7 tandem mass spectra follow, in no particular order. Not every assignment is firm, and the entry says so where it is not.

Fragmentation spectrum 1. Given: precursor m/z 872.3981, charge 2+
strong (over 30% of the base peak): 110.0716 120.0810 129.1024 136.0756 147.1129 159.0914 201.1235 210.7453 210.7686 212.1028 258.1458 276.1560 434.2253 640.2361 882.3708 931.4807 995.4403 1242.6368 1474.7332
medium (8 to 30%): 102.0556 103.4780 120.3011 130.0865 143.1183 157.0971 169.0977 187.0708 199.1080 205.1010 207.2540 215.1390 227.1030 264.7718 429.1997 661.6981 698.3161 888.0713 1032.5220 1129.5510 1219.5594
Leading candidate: [Gln->pyro-Glu]-QFEHDIEIWEASEK
ID confidence: probable, 90%
Peak annotations: 147.1129 [y1], 110.0716 [immonium H], 129.1024 [y1-H2O], 120.0810 [immonium F], 159.0914 [immonium W], 640.2361 [b5], 258.1458 [y2-H2O], 434.2253 [y4], 995.4403 [b8], 882.3708 [b7], 276.1560 [y2], 102.0556 [immonium E], 130.0865 [y1-NH3]

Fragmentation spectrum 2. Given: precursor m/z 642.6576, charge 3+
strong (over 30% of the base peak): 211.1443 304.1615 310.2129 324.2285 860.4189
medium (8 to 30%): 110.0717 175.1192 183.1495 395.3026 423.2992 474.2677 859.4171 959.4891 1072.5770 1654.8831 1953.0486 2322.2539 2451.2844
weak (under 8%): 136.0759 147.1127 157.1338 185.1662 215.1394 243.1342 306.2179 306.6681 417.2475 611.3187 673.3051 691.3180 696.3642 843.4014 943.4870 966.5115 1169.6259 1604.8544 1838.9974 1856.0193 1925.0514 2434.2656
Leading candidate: SHAVAYSMIGC[+71.0371]QLAYLK
ID confidence: uncertain, 50%
Alternatives: DRAVSNNFGSTLRFWR, outside chance, 5%
Peak annotations for the leading candidate: 110.0717 [immonium H], 966.5115 [y8], 136.0759 [immonium Y], 147.1127 [y1]

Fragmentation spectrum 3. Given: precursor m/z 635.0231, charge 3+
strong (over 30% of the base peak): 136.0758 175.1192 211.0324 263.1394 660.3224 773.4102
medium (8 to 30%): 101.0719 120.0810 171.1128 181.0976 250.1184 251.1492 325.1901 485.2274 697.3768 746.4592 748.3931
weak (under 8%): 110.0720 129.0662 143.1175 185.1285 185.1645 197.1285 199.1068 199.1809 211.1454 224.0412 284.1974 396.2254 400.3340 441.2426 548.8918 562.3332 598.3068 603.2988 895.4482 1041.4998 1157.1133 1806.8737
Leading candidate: TPHLIIAPTSVLGNWQR
ID confidence: probable, 90%
Peak annotations: 660.3224 [y5], 773.4102 [y6], 175.1192 [y1], 171.1128 [a2], 746.4592 [b7], 181.0976 [b2-H2O], 101.0719 [immonium Q], 251.1492 [int HL], 199.1068 [b2], 110.0720 [immonium H], 603.2988 [y4], 562.3332 [b5], 185.1285 [int IA]

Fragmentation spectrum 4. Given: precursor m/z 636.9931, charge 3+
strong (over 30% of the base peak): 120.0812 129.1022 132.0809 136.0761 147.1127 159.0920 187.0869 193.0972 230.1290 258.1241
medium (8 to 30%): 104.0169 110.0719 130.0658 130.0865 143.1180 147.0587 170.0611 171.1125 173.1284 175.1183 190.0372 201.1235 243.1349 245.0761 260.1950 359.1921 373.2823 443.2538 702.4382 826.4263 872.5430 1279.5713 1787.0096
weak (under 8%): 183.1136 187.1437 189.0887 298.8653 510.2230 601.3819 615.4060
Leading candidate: AWDNRYGC[+71.0371]GLSIELLK
ID confidence: probable, 90%
Peak annotations: 136.0761 [immonium Y], 230.1290 [a2], 147.1127 [y1], 129.1022 [y1-H2O], 159.0920 [immonium W], 258.1241 [b2], 130.0865 [y1-NH3], 260.1950 [y2], 373.2823 [y3], 243.1349 [int IE], 201.1235 [int LS], 143.1180 [int GL-CO], 826.4263 [y14(2+)], 173.1284 [int LS-CO], 702.4382 [y6], 872.5430 [y8], 171.1125 [int GL], 183.1136 [int LS-H2O], 187.1437 [y3(2+)], 615.4060 [y5]

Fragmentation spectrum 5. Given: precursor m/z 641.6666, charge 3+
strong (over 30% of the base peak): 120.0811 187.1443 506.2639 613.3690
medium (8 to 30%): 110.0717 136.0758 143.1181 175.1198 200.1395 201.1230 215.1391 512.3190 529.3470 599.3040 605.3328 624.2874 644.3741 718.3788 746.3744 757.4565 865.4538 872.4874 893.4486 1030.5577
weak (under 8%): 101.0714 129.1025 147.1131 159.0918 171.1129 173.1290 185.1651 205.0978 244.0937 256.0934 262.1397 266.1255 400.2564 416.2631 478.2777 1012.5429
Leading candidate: RQWGAFFGTDLDLQLR
ID confidence: secure, 99%
Peak annotations: 120.0811 [immonium F], 746.3744 [b6], 644.3741 [y5], 529.3470 [y4], 599.3040 [b5], 1030.5577 [y9], 718.3788 [a6], 512.3190 [y4-NH3], 175.1198 [y1], 757.4565 [y6], 872.4874 [y7], 865.4538 [a7], 893.4486 [b7], 159.0918 [immonium W], 416.2631 [y3], 205.0978 [int FG], 1012.5429 [y9-H2O], 101.0714 [immonium Q]

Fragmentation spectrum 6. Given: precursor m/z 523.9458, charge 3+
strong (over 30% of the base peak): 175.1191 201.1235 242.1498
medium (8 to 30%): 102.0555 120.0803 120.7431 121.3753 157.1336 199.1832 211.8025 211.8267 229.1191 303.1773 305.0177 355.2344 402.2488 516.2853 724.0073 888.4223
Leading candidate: DILQLVGGEENVQR
ID confidence: probable, 90%
Peak annotations: 201.1235 [a2], 242.1498 [int LQ], 175.1191 [y1], 516.2853 [y4], 229.1191 [b2], 102.0555 [immonium E], 888.4223 [y8], 355.2344 [int ILQ], 402.2488 [y3], 303.1773 [y2]

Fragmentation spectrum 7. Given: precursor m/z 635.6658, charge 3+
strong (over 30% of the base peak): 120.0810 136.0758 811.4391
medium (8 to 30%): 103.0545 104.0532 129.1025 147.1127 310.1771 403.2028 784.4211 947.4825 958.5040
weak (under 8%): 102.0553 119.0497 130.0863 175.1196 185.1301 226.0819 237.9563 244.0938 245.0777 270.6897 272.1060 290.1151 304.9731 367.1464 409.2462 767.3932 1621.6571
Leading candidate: KALLDENYFGTMLVYK
ID confidence: probable, 90%
Peak annotations: 136.0758 [immonium Y], 120.0810 [immonium F], 811.4391 [y7], 129.1025 [y1-H2O], 784.4211 [b7], 947.4825 [b8], 310.1771 [y2], 147.1127 [y1], 104.0532 [immonium M], 958.5040 [y8], 403.2028 [int GTML], 409.2462 [y3], 245.0777 [int DE], 130.0863 [y1-NH3], 290.1151 [int GTM], 102.0553 [immonium E], 185.1301 [int AL], 272.1060 [int GTM-H2O], 767.3932 [b7-NH3], 226.0819 [int EN-H2O], 244.0938 [int EN]

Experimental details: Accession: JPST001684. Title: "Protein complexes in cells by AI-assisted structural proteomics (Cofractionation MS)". The sample originates from Bacillus subtilis subsp. subtilis str. 168. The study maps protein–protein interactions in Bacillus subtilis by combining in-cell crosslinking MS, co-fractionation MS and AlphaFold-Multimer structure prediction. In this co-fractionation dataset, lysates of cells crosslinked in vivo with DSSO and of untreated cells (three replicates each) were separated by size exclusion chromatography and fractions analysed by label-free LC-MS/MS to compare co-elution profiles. Digestion enzyme: trypsin. Tandem mass spectra were obtained on Q Exactive.